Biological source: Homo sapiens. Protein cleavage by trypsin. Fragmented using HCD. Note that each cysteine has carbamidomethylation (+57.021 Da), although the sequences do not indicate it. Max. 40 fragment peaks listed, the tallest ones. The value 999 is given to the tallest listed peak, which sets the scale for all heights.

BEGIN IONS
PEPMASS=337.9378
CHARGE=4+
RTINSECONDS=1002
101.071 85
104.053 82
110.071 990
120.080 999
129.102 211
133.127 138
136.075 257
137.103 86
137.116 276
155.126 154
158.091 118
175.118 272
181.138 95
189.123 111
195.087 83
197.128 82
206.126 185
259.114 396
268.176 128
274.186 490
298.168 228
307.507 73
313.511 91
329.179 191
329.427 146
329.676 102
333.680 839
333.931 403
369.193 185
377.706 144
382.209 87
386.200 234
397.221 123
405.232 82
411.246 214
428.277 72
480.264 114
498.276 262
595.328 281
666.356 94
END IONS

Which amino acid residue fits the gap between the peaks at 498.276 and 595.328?
The two peaks differ by 97.052; this matches proline (P), residue mass 97.053.

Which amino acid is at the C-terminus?
Arginine, i.e. R.

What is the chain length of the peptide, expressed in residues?
Residue count: 11.

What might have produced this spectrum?
KRHFNAPSHVR [0.99]

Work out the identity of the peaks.
y1 +R at 175.12, y2 +V at 274.19, y3 +H at 411.25, y3²⁺ at 206.13, y4 +S at 498.28, y5 +P at 595.33, y5²⁺ at 298.17, b6²⁺ at 377.71, y1-NH3 at 158.09, y4-H2O at 480.26, b2-NH3 at 268.18, b3-NH3 at 405.23, b6-NH3²⁺ at 369.19, precursor-NH3⁴⁺ at 333.68, immonium H at 110.07, immonium F at 120.08, precursor-NH3⁴⁺ isotope at 333.93

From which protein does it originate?
Ribosomal protein uL24-like (RPL26L1, Q9UNX3), residues 16 to 26.